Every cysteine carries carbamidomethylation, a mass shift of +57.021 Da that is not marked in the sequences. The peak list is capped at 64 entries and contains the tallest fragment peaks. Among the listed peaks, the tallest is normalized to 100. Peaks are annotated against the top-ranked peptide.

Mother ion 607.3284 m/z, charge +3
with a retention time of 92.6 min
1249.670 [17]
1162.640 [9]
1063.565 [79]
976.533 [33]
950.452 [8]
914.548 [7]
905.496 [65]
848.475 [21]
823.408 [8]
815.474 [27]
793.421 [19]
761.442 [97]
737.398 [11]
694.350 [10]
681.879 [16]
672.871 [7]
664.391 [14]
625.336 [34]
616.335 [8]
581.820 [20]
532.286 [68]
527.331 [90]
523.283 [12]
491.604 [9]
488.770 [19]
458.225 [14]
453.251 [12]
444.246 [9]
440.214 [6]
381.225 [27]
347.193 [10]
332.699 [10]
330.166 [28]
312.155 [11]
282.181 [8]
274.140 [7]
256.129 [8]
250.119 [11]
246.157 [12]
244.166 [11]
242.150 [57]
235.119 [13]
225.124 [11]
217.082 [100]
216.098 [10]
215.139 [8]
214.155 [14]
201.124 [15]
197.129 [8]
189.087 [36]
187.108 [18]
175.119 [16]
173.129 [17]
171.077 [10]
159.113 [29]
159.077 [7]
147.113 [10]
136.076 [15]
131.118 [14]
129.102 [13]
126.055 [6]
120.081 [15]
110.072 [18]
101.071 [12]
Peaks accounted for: {"175.12": "y1 +R", "246.16": "y2 +A", "527.33": "y5 +PAI", "664.39": "y6 +H", "332.70": "y6(2+)", "761.44": "y7 +P", "381.23": "y7(2+)", "848.48": "y8 +S", "905.50": "y9 +G", "453.25": "y9(2+)", "976.53": "y10 +A", "488.77": "y10(2+)", "1063.57": "y11 +S", "532.29": "y11(2+)", "1162.64": "y12 +V", "581.82": "y12(2+)", "1249.67": "y13 +S", "625.34": "y13(2+)", "681.88": "y14(2+) +L", "217.08": "b2 +SE", "330.17": "b3 +L", "458.23": "b4 +Q", "444.25": "y9-H2O(2+)", "523.28": "y11-H2O(2+)", "616.34": "y13-H2O(2+)", "672.87": "y14-H2O(2+)", "737.40": "y15-NH3(2+)", "312.16": "b3-H2O", "440.21": "b4-H2O", "189.09": "a2", "159.08": "internal SA", "159.11": "internal SV-CO", "173.13": "internal LS-CO", "187.11": "internal SV", "201.12": "internal LS", "214.16": "internal LQ-CO", "216.10": "internal SAG", "235.12": "internal PH", "242.15": "internal LQ", "256.13": "internal SVS-H2O", "274.14": "internal SVS", "282.18": "internal PAI", "101.07": "Q immonium", "110.07": "H immonium"}
Top hit: SELQLSVSAGSPHPAIAR (very strong, 99%)
Modifications: none; Chemical formula: C78H130N24O26; Intensity explained: 83%; Cleavages seen: 14 of 17; Order taken from the database: S1-E2, P14-I16

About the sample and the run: Organism of origin: Homo sapiens. Experimental condition: material: stimulated saliva; extract: LysC and trypsin digest; method: nano-LC C18 reversed phase, Q Exactive HF, top12 DDA HCD. Fragmentation type: HCD.